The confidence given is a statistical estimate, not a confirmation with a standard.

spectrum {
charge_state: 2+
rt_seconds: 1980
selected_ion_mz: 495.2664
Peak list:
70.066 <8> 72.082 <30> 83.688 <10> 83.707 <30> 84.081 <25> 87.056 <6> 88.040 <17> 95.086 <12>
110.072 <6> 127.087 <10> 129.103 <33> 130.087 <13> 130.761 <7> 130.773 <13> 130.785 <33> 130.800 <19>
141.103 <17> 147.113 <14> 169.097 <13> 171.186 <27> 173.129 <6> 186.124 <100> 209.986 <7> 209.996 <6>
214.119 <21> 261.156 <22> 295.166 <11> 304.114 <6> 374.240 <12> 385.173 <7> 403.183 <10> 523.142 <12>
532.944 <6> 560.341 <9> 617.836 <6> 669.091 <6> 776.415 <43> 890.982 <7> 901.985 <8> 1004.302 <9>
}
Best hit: NVTDSVINK
Est. probability: 99%
PTMs: none
Monoisotopic mass: 988.5189 Da
Source protein: Serine/threonine-protein kinase RIO1 (RIOK1, Q9BRS2)
Protein positions: 126-134
Protein's organism: Homo sapiens
Precursor neutral mass: 988.518 Da
Peaks accounted for: 147.113: y1; 261.156: y2; 374.240: y3; 560.341: y5; 776.415: y7; 214.119: b2; 129.103: y1-H2O; 130.087: y1-NH3; 87.056: a1; 186.124: a2; 304.114: int TDS; 403.183: int VTDS; 72.082: imm V; 84.081: imm K-NH3; 88.040: imm D

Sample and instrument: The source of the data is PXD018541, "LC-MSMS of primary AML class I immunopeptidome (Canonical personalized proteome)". Biological source: Homo sapiens. Sample details: material: leukemic blasts; clinical group: acute myeloid leukemia; extract: MHC class I peptides. Enzyme: none (no digestion step). Instrument used: Q Exactive HF.